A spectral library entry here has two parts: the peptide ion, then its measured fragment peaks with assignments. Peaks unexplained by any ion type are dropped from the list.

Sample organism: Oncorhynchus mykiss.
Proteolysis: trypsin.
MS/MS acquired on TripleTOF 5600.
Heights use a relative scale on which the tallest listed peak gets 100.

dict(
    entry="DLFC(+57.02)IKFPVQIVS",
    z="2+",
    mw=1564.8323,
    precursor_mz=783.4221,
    ions=[(201.1231, 52, "a2"), (229.1209, 37, "b2"), (325.1875, 37, "internal-PVQ"), (376.1826, 21, "b3"), (536.2249, 42, "b4"), (649.2969, 18, "b5"), (924.4783, 69, "b7"), (1021.5079, 26, "b8"), (1120.5837, 76, "b9"), (1248.6572, 100, "b10")]
)
Assignment confidence: 98%

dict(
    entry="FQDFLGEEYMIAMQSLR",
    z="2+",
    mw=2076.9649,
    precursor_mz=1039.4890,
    ions=[(259.1060, 13, "b2-NH3"), (276.1317, 24, "b2"), (374.1379, 30, "b3-NH3"), (376.1836, 20, "internal-DFL"), (391.1588, 38, "b3"), (705.3724, 28, "y6"), (818.4567, 29, "y7"), (949.5055, 37, "y8"), (1112.5564, 27, "y9"), (1241.6082, 39, "y10"), (1370.6279, 23, "y11"), (1427.6604, 100, "y12")]
)
Assignment confidence: 99%

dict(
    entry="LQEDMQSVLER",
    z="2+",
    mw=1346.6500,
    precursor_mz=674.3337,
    ions=[(214.1584, 8, "a2"), (242.1467, 22, "b2"), (376.1143, 11, "internal-EDM"), (417.2374, 19, "y3"), (516.3069, 15, "y4"), (603.3362, 23, "y5"), (731.4036, 15, "y6"), (862.4497, 23, "y7"), (977.4689, 58, "y8"), (1089.5050, 15, "y9-NH3"), (1106.5128, 100, "y9"), (1234.5715, 15, "y10")]
)
Assignment confidence: 99%

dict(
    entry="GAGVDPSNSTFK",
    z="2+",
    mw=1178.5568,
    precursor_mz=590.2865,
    ions=[(202.0820, 2, "internal-SN"), (285.1603, 6, "b4"), (382.1753, 5, "b5-H2O"), (395.2364, 3, "y3"), (400.1846, 11, "b5"), (448.2124, 5, "y8 2+"), (482.2595, 6, "y4"), (566.2465, 3, "b7-H2O"), (596.2961, 4, "y5"), (683.3342, 15, "y6"), (762.3732, 6, "y7-H2O"), (763.3563, 2, "y7-NH3"), (780.3892, 100, "y7"), (877.4099, 2, "y8-H2O"), (878.3992, 3, "y8-NH3"), (895.4148, 68, "y8"), (977.4385, 1, "y9-NH3"), (994.4739, 3, "y9"), (1051.5133, 14, "y10")]
)
Assignment confidence: 99%

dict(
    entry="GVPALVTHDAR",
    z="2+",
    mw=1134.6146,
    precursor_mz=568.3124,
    ions=[(246.1579, 40, "y2"), (282.1852, 31, "internal-PAL"), (406.2192, 10, "y7 2+"), (490.2688, 100, "y9 2+"), (498.2516, 11, "y4"), (599.2971, 78, "y5"), (698.3580, 73, "y6"), (811.4451, 35, "y7"), (882.4877, 46, "y8"), (890.4637, 16, "b9"), (979.5497, 40, "y9")]
)
Assignment confidence: 99%